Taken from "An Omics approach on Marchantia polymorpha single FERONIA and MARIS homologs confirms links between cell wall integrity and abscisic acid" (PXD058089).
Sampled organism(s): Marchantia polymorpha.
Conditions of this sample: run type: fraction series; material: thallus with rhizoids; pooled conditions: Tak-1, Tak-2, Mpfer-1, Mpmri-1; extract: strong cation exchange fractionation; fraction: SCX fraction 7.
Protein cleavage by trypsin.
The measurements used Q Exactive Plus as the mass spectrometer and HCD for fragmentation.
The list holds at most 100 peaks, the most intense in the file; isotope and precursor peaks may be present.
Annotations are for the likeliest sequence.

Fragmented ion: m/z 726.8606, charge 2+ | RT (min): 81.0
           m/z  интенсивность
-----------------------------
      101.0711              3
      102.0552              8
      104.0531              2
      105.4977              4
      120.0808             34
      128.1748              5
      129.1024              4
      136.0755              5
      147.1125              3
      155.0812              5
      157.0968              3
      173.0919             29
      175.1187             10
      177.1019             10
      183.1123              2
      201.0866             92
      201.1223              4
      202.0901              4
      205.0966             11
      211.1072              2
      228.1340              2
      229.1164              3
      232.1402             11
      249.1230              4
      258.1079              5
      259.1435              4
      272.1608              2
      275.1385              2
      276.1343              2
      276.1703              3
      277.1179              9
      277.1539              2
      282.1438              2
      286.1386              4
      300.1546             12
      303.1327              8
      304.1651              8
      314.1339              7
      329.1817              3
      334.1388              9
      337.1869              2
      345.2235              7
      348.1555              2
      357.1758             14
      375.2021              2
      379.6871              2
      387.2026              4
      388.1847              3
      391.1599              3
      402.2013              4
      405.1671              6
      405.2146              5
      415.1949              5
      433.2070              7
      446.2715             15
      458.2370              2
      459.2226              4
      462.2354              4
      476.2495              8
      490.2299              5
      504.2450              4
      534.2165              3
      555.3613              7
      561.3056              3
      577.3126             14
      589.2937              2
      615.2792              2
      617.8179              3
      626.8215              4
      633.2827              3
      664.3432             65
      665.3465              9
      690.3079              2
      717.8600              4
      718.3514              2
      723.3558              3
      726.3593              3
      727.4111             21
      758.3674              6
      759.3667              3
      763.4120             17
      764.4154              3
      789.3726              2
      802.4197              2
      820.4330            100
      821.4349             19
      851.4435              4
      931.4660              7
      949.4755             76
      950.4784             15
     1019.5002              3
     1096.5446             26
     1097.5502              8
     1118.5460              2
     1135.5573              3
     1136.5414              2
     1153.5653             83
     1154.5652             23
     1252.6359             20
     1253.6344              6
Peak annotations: 820.43 = y8; 201.09 = b2; 1153.57 = y11; 949.48 = y9; 664.34 = y6; 120.08 = Imm-F; 173.09 = a2; 1096.54 = y10; 1154.57 = y11 isotope; 1252.64 = y12; 821.43 = y8 isotope; 763.41 = y7; 950.48 = y9 isotope; 446.27 = y4; 577.31 = y5; 357.18 = b4; 300.15 = b3; 205.10 = internal GF; 232.14 = y2; 175.12 = y1; 177.10 = internal GF-28; 665.35 = y6 isotope; 277.12 = internal FE; 334.14 = internal GFE; 304.17 = internal VGF; 476.25 = a5; 1097.55 = y10 isotope; 102.06 = Imm-E; 931.47 = y9-18; 433.21 = internal EVGF; 345.22 = y3; 1253.63 = y12 isotope; 201.12 = internal EV-28; 129.10 = internal VG-28; 504.25 = b5; 249.12 = internal FE-28; 626.82 = y12^2+; 717.86 = precursor-18^2+; 286.14 = internal EVG; 202.09 = b2 isotope; 391.16 = internal GFEG; 229.12 = internal EV; 764.42 = y7 isotope; 1135.56 = y11-18; 157.10 = internal VG; 633.28 = b6; 329.18 = a4; 617.82 = y12-18^2+; 718.35 = precursor-17^2+; 272.16 = a3; 690.31 = b7; 1136.54 = y11-17; 802.42 = y8-18; 211.11 = internal EV-18; 282.14 = b3-18; 615.28 = b6-18; 104.05 = Imm-M; 789.37 = b8
Top candidate: AEVGFEGVSMTLGR - 99%
Molecular formula: C62H101N17O21S; Calculated monoisotopic mass: 1451.7079 Da; Mass error: -0.8 ppm; Share of listed intensity explained: 83%; Bonds covered: 12 of 13; From protein: Plastid lipid-associated protein/fibrillin conserved domain-containing protein (AXG93_3817s1230, A0A176W0G1); Organism: Marchantia polymorpha; Measured neutral mass: 1451.707 Da; Stretches of unproven order: A1-E2